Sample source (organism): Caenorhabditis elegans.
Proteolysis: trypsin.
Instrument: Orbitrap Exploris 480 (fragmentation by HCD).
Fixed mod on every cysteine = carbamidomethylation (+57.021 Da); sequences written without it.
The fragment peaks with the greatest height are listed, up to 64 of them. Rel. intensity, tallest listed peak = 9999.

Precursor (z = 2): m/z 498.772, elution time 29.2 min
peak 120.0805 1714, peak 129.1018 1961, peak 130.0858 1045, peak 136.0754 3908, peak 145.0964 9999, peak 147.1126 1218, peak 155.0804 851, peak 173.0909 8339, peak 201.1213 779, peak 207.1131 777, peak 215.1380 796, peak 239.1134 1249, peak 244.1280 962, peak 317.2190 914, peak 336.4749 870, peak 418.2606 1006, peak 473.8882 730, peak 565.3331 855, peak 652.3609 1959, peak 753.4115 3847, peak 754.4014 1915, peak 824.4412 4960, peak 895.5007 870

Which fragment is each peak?
Imm-F at 120.08 | y1-H2O at 129.10 | y1-NH3 at 130.09 | a2 at 145.10 | y1 at 147.11 | b2-H2O at 155.08 | b2 at 173.09 | int. TL at 215.14 | b3 at 244.13 | y3 at 317.22 | y4 at 418.26 | y5 at 565.33 | y6 at 652.36 | y7 at 753.41 | y8 at 824.44 | y9 at 895.50

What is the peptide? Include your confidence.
{"TAATSFTLGK": 0.99}

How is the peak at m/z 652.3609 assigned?
The peak at m/z 652.3609 comes from y6, that is, the last 6 residues (SFTLGK), charge 1+.